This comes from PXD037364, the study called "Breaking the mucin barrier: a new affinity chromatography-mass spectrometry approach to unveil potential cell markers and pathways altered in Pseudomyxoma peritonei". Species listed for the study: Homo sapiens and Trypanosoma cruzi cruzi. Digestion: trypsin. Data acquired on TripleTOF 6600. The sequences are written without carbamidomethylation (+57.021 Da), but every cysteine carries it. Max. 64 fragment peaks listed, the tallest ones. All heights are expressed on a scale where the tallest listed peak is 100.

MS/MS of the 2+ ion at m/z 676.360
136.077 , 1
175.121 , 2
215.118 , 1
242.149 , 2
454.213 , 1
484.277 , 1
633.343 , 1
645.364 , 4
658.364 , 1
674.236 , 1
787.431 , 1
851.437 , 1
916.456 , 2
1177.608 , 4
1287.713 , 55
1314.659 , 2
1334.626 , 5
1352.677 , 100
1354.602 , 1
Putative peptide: AAVLEAM[Oxidation]TAFRR (fairly confident, 90%)
Modifications: oxidation on M7; Elemental formula: C58H98N18O17S; Bond coverage: 3 of 11; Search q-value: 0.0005; Protein match: Delta-aminolevulinic acid dehydratase (ALAD, P13716); Residues: 298-309; Protein's organism: Homo sapiens; Order not shown by the fragments: A1-V3, L4-E5, A6-R11
Marked peaks:
1177.61 → b11
175.12 → y1
242.15 → b3
484.28 → b5
633.34 → y5-NH3